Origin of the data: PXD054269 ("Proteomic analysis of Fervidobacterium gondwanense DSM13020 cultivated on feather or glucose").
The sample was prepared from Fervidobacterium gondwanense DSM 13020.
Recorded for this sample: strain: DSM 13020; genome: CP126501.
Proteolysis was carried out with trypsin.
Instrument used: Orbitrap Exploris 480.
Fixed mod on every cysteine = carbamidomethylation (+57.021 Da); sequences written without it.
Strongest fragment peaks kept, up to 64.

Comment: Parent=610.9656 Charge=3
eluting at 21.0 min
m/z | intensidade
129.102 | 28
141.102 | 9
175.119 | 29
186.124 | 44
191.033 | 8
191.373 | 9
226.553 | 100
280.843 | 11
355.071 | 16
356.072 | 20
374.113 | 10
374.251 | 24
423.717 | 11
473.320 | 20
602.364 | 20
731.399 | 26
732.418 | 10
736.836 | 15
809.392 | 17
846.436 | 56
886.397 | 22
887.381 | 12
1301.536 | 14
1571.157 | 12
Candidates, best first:
* NVKDEEGNVDEEVAKR: secure
Molecular formula: C74H123N23O31; Calculated mass: 1829.8755 Da; Precursor mass error: -0.3 ppm; Bond coverage: 8 of 15; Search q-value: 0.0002; From protein: Serine hydroxymethyltransferase (glyA, A0A1M7SDR7); Observed mass: 1829.875 Da; Stretches of unproven order: N1-V2, K3-N8, A14-K15
Fragment ions: 175.12 (y1); 186.12 (a2); 374.25 (y3); 423.72 (y7++); 473.32 (y4); 602.36 (y5); 731.40 (y6); 736.84 (y13-NH3++); 809.39 (y14++); 846.44 (y7); 886.40 (b8)